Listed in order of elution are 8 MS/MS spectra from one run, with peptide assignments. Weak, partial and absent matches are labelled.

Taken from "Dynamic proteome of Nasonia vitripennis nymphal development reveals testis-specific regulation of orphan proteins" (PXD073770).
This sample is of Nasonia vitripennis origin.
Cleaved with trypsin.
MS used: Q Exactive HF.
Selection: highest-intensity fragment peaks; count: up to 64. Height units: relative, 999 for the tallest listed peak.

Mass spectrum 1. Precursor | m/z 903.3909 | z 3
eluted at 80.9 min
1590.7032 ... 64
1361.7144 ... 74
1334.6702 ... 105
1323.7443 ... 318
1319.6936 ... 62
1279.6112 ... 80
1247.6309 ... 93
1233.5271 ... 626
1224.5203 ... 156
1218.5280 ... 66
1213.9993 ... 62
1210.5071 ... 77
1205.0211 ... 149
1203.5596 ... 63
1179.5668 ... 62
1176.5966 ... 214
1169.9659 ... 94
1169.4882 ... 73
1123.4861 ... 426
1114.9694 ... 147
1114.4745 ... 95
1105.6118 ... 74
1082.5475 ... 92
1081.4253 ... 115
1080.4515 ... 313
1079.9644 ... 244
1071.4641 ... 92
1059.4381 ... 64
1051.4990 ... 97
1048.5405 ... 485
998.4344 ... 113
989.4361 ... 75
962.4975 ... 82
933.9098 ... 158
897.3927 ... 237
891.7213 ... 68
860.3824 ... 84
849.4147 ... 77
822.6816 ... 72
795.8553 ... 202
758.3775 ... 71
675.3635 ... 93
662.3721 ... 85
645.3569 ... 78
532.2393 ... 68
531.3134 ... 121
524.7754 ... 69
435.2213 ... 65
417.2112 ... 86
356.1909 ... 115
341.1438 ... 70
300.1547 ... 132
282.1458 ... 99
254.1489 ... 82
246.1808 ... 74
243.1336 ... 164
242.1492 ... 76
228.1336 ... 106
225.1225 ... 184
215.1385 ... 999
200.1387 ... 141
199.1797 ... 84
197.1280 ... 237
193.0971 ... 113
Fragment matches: none
Suggested sequence: no confident match

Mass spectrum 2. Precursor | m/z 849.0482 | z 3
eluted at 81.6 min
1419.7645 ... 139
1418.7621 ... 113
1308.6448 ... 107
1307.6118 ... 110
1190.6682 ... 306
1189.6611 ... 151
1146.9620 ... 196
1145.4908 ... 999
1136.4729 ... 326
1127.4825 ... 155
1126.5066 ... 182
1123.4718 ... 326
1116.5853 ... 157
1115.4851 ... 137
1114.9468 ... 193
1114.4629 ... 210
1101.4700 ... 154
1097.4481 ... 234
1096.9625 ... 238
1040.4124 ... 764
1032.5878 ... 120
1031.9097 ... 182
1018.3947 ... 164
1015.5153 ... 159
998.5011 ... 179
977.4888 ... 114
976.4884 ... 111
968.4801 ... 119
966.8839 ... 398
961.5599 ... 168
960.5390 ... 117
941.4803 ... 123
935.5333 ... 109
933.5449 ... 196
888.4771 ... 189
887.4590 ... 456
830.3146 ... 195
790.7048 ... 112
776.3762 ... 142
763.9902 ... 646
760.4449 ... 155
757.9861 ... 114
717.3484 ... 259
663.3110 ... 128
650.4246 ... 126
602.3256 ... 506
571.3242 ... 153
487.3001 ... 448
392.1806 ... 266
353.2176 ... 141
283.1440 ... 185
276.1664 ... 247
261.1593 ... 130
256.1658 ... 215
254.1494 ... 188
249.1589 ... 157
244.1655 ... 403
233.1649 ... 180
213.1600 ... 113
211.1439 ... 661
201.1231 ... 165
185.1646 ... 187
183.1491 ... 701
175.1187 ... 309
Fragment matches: 175.1187 (y1) | 256.1658 (b3) | 353.2176 (b4) | 487.3001 (y4) | 602.3256 (y5) | 717.3484 (y6) | 763.9902 (y20+++) | 887.4590 (y8) | 966.8839 (y17++) | 998.5011 (y9-NH3) | 1015.5153 (y9) | 1031.9097 (y18-NH3++) | 1040.4124 (y18++) | 1096.9625 (y19++) | 1136.4729 (y20-H2O++) | 1145.4908 (y20++)
Suggested sequence: GVVPLFGTDDEC(+57.02)TTQGLDDLQAR, carrying a potassium ion in place of a proton (+37.956 Da) at an undetermined site
Reliability: probable, 90%

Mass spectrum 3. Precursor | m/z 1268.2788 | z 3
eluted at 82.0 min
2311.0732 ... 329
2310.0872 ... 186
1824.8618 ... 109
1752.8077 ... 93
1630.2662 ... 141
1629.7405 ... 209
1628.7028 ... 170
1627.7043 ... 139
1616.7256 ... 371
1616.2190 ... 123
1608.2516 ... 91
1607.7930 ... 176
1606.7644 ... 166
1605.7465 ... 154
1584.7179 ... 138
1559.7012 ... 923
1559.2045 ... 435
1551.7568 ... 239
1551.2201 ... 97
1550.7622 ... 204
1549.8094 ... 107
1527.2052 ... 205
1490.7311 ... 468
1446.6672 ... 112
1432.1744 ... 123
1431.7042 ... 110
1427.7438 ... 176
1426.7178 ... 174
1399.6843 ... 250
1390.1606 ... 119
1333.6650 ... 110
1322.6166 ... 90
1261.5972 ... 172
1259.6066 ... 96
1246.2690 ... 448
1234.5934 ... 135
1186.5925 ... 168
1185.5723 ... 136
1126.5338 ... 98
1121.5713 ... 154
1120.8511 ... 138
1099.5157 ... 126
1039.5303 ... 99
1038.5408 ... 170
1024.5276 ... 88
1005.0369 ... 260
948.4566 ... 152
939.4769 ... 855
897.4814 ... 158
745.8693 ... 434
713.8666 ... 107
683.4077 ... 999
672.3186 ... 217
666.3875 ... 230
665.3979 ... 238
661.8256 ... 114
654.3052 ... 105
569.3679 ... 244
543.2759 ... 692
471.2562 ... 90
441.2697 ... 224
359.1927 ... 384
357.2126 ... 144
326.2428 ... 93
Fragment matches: 326.2428 (b3) | 357.2126 (internal LDK) | 359.1927 (y3) | 441.2697 (b4) | 471.2562 (internal LDKN) | 543.2759 (y5) | 569.3679 (b5) | 654.3052 (y6-H2O) | 661.8256 (y12++) | 665.3979 (b6-H2O) | 666.3875 (b6-NH3) | 672.3186 (y6) | 683.4077 (b6) | 713.8666 (y14-CH4SO++) | 745.8693 (y14++) | 939.4769 (y9) | 1038.5408 (y10) | 1126.5338 (y21++) | 1185.5723 (y11) | 1186.5925 (b10) | 1246.2690 (precursor-CH4SO+++) | 1261.5972 (precursor-H2O+++) | 1322.6166 (y12) | 1333.6650 (b11) | 1446.6672 (y26++) | 1490.7311 (y14) | 1559.7012 (y28++) | 1584.7179 (y29-CH4SO++) | 1605.7465 (y15) | 1616.7256 (y29++) | 1629.7405 (b29++) | 1752.8077 (y16) | 2311.0732 (b20)
Suggested sequence: LVLDKNPENYFTDVEQ(+0.98)AAFDPAHM(+15.99)VPGIEPSPDK via the M+2 peak
Reliability: possible, 55%
Other contenders: LVLDKNPENYFTDVEQAAFDPAHM(+15.99)VPGIEPSPDK via the M+3 peak (unlikely, 25%); LVLDKNPEN(+0.98)YFTDVEQAAFDPAHM(+15.99)VPGIEPSPDK via the M+2 peak (unlikely, 10%)
Either deamidation, or the instrument picked a heavier isotope.

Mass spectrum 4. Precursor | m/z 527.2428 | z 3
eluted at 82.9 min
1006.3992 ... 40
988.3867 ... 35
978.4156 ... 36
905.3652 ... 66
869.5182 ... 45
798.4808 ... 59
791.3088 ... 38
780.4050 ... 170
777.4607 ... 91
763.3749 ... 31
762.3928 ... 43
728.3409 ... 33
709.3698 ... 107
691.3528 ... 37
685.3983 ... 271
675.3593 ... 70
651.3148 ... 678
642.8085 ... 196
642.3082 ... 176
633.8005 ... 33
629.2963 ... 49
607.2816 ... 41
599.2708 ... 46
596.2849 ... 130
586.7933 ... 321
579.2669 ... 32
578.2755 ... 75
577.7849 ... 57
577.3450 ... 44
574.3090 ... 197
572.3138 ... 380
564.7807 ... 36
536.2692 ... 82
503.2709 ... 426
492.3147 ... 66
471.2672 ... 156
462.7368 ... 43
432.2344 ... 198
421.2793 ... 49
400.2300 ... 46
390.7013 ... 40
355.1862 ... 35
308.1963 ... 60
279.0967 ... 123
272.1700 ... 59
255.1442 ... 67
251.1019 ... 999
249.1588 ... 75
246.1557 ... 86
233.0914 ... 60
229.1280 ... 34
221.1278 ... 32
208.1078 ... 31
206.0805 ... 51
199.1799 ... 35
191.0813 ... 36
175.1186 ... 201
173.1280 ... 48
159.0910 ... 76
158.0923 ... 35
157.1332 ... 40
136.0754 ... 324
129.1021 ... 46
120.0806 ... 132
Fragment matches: none
Suggested sequence: none found

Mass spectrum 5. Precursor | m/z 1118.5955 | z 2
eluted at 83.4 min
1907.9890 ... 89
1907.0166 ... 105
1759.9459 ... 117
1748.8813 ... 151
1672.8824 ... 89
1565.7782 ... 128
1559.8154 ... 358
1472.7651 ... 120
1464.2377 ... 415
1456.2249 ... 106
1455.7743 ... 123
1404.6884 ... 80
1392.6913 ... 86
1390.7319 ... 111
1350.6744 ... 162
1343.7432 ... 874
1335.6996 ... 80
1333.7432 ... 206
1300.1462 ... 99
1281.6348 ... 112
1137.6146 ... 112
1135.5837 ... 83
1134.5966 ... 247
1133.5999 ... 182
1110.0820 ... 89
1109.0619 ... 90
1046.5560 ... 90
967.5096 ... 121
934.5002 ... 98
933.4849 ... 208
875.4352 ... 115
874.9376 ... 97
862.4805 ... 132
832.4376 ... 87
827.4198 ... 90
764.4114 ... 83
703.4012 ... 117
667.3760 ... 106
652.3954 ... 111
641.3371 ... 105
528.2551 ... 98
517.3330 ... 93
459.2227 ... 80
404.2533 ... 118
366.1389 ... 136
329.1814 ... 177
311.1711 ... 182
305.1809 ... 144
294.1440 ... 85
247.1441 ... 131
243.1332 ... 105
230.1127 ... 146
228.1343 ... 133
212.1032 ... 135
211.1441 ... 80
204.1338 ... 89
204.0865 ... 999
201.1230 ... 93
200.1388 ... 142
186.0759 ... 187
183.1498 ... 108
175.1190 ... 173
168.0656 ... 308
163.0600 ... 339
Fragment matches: 204.1338 (y2) | 212.1032 (b2-H2O) | 230.1127 (b2) | 305.1809 (y3) | 311.1711 (b3-H2O) | 329.1814 (b3) | 404.2533 (y4) | 459.2227 (b4-NH3) | 517.3330 (y5) | 703.4012 (y7) | 832.4376 (y8) | 933.4849 (y9) | 1046.5560 (y10) | 1133.5999 (y11) | 1134.5966 (y11 13C) | 1343.7432 (y13) | 1455.7743 (y14-NH3) | 1472.7651 (y14) | 1559.8154 (y15) | 1672.8824 (y16) | 1759.9459 (y17) | 1907.0166 (y18)
Suggested sequence: QTVFSLSEPISITEGEIVTGK via the M+1 peak
Reliability: confident, 99%
Modified residues: none | Share of listed intensity explained: 38% | Stretches of unproven order: Q1-T2, P9-I10, G15-E16, G20-K21

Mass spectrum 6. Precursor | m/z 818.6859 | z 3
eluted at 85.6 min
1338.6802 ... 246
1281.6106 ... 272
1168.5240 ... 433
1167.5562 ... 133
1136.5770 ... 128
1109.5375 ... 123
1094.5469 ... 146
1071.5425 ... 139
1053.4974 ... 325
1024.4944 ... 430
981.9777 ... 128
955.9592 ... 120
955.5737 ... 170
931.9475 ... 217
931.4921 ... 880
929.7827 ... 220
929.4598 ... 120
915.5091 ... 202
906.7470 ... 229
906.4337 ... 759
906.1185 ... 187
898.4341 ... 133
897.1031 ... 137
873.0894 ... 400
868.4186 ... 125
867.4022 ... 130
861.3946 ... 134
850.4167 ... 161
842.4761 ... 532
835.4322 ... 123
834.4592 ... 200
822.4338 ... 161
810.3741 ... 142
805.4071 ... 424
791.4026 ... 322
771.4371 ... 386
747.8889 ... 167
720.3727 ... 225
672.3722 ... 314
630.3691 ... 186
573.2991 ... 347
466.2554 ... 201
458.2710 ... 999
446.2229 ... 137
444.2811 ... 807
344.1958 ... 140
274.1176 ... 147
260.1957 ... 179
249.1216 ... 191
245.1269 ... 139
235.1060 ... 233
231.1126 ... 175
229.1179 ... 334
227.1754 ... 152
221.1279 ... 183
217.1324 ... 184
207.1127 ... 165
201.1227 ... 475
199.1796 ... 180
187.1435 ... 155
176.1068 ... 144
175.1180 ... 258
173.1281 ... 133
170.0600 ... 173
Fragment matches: 201.1227 (a2) | 229.1179 (b2) | 260.1957 (y2) | 444.2811 (y4) | 466.2554 (y8++) | 630.3691 (y5) | 747.8889 (y12++) | 805.4071 (y13++) | 834.4592 (y7) | 898.4341 (y14++) | 931.4921 (y8) | 955.9592 (y15++) | 1094.5469 (y9) | 1338.6802 (y11)
Suggested sequence: VEDFDWDRPFYPGFWPSLK and an iron(III) ion in place of three protons (+52.911 Da), position not fixed by the fragments
Reliability: probable, 90%

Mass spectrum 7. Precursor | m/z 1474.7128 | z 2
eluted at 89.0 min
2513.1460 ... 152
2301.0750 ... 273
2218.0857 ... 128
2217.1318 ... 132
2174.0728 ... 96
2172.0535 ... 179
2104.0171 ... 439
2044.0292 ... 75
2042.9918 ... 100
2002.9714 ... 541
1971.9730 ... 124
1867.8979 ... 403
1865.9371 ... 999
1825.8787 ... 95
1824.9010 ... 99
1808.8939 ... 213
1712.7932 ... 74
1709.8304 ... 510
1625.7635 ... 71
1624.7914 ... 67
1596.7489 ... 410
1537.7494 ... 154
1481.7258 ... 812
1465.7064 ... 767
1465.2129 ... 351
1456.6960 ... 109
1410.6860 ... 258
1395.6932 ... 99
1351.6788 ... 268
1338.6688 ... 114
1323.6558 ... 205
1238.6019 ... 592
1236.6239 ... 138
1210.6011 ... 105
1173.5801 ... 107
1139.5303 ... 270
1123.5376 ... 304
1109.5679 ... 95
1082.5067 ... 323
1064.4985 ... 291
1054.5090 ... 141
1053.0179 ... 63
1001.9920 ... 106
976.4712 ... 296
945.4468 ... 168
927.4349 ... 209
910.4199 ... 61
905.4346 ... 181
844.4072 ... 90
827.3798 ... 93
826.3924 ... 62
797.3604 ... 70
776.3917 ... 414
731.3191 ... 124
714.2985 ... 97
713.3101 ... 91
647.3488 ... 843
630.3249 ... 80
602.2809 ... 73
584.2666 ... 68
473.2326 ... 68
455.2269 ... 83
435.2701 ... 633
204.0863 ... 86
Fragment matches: 435.2701 (y3) | 455.2269 (b5-H2O) | 473.2326 (b5) | 584.2666 (b6-H2O) | 602.2809 (b6) | 630.3249 (y5-NH3) | 647.3488 (y5) | 713.3101 (b7-H2O) | 714.2985 (b7-NH3) | 731.3191 (b7) | 776.3917 (y6) | 826.3924 (b8-H2O) | 827.3798 (b8-NH3) | 844.4072 (b8) | 905.4346 (y7) | 927.4349 (b9-H2O) | 945.4468 (b9) | 976.4712 (y8) | 1001.9920 (y18++) | 1054.5090 (a10) | 1064.4985 (b10-H2O) | 1082.5067 (b10) | 1123.5376 (y9) | 1139.5303 (b11) | 1173.5801 (y21++) | 1210.6011 (a12) | 1236.6239 (y10) | 1238.6019 (b12) | 1323.6558 (y11) | 1351.6788 (b13) | 1410.6860 (y12) | 1465.2129 (precursor-H2O++) | 1465.7064 (precursor-NH3++) | 1481.7258 (y13) | 1537.7494 (b15) | 1596.7489 (y14) | 1624.7914 (b16) | 1709.8304 (y15) | 1808.8939 (y16) | 1824.9010 (b18) | 1865.9371 (y17) | 1971.9730 (b19) | 2002.9714 (y18) | 2042.9918 (b20) | 2104.0171 (y19) | 2172.0535 (b21) | 2217.1318 (y20) | 2301.0750 (b22) | 2513.1460 (b24)
Suggested sequence: SANSLEELTHGVLDASSLFAEEPDLFR via the M+1 peak
Reliability: confident, 99%
Modified residues: none | Share of listed intensity explained: 89% | Stretches of unproven order: S1-L5, P23-D24, L25-R27

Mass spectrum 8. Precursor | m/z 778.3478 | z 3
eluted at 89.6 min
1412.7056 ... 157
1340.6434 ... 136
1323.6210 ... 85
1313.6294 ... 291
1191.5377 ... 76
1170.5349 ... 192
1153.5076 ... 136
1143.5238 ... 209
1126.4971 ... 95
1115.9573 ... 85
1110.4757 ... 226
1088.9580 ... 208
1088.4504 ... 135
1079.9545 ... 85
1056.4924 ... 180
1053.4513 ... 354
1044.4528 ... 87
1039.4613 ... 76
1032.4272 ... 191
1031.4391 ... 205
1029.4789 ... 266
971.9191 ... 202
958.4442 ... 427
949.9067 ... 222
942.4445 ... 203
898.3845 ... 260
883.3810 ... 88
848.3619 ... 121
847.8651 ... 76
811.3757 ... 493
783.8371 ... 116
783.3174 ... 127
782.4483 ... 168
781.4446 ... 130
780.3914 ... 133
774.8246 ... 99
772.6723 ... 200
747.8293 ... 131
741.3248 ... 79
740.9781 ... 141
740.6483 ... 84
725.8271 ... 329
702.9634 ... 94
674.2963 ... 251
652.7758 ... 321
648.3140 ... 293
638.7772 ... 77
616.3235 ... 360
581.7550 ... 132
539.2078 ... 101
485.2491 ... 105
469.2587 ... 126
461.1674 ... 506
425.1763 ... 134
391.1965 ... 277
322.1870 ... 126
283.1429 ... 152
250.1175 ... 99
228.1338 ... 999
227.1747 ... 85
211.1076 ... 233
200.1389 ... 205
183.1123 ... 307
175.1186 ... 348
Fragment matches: 175.1186 (y1) | 200.1389 (a2) | 211.1076 (b2-NH3) | 228.1338 (b2) | 322.1870 (y2) | 391.1965 (b3) | 485.2491 (y3) | 648.3140 (y4) | 740.6483 (y17+++) | 740.9781 (y17+++ 13C) | 772.6723 (precursor-NH3+++) | 811.3757 (y5) | 847.8651 (y13++) | 848.3619 (y13++ 13C) | 898.3845 (y14++) | 958.4442 (y6) | 971.9191 (y15++) | 1029.4789 (y7) | 1044.4528 (y16-H2O++) | 1053.4513 (y16++) | 1110.4757 (y17++) | 1126.4971 (y8-NH3) | 1143.5238 (y8) | 1313.6294 (y10) | 1412.7056 (y11)
Suggested sequence: LNYFTEDVGLNAFYYYFR + a potassium ion in place of a proton (+37.956 Da) (site open)
Reliability: probable, 90%